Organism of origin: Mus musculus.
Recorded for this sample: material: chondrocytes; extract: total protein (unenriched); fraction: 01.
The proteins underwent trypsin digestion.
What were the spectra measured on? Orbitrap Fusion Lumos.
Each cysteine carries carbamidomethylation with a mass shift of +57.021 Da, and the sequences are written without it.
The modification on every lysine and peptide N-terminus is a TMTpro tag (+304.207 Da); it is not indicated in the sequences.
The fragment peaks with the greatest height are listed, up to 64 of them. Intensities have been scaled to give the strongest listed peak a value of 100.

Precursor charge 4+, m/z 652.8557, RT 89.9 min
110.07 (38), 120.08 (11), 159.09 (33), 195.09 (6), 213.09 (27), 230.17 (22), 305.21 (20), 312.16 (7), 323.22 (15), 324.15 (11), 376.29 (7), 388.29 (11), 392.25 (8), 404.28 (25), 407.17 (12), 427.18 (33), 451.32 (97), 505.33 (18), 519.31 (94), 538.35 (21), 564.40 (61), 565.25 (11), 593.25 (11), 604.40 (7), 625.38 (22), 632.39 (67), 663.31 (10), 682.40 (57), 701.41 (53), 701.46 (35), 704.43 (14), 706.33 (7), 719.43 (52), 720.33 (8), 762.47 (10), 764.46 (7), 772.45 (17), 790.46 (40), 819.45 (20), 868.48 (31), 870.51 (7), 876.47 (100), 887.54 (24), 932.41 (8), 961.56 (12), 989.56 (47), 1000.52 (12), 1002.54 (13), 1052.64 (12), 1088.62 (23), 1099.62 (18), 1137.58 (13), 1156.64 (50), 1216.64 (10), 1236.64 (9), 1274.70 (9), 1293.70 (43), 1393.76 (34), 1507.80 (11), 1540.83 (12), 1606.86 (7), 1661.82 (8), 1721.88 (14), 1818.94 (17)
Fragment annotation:
451.32	y1 +K
564.40	y2 +L
701.46	y3 +H
887.54	y4 +W
1099.62	y6 +PD
1156.64	y7 +G
1293.70	y8 +H
1507.80	y10 +DV
1818.94	y13 +PDV
404.28	b1 +V
519.31	b2 +D
632.39	b3 +I
719.43	b4 +S
790.46	b5 +A
1002.54	b7 +PD
1216.64	b9 +VD
1721.88	b14
870.51	y4-NH3
701.41	b4-H2O
772.45	b5-H2O
376.29	a1
604.40	a3
762.47	a5
195.09	internal HG
213.09	internal PD
312.16	internal PDV
324.15	internal WH
407.17	internal HGPD
427.18	internal PDVD
663.31	internal PDVDVH
110.07	Imm-H
159.09	Imm-W
305.21	cleaved tag
Best match: VDISAPDVDVHGPDWHLK (near certain)
PTMs: only the fixed ones | Share of listed intensity explained: 62% | Species: Mus musculus | Measured neutral mass: 2607.394 Da | Residues the ladder does not order: P6-D7, P13-D14